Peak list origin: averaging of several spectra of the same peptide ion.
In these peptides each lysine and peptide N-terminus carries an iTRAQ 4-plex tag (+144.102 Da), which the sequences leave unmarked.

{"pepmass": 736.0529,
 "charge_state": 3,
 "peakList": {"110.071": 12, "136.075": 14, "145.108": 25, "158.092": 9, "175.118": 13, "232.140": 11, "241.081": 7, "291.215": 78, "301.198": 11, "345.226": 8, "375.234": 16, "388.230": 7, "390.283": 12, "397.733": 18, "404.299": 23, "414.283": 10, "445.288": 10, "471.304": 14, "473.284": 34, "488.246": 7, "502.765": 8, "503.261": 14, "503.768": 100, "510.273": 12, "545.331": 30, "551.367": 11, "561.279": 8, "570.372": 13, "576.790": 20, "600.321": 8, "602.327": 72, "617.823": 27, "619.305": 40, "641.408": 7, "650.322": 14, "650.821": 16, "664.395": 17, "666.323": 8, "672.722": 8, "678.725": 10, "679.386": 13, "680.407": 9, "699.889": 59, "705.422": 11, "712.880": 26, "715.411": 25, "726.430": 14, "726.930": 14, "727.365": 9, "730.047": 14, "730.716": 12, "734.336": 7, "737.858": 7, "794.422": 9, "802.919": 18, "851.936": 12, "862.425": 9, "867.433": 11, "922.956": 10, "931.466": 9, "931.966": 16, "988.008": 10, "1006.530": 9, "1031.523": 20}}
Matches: {"SIQEIQELDKDDESLR": "99%"}
Modifications: only the fixed ones | Molecular formula: C87[13C]6H156N24[15N]2O35 | Intensity explained: 49% | Backbone bonds with an ion: 13 of 15
Marked peaks: cleaved tag (145.11); y1-NH3 (158.09); y1 (175.12); b1 (232.14); b2 (345.23); y3 (375.23); internal DK (388.23); a3 (445.29); b3 (473.28); internal DKD (503.26); y7^2+ (503.77); y8^2+ (561.28); b4 (602.33); y9^2+ (617.82); y5 (619.31); b5 (715.41); prec-H2O^3+ (730.05); y6 (734.34); y11-NH3^2+ (737.86); b11^2+ (794.42); y12^2+ (802.92); b12^2+ (851.94); y13^2+ (867.43); y14-NH3^2+ (922.96); y14^2+ (931.47); y14^2+ 13C (931.97); y15^2+ (988.01); y7 (1006.53)

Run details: organism=Plasmodium falciparum. Spectra were acquired by HCD fragmentation.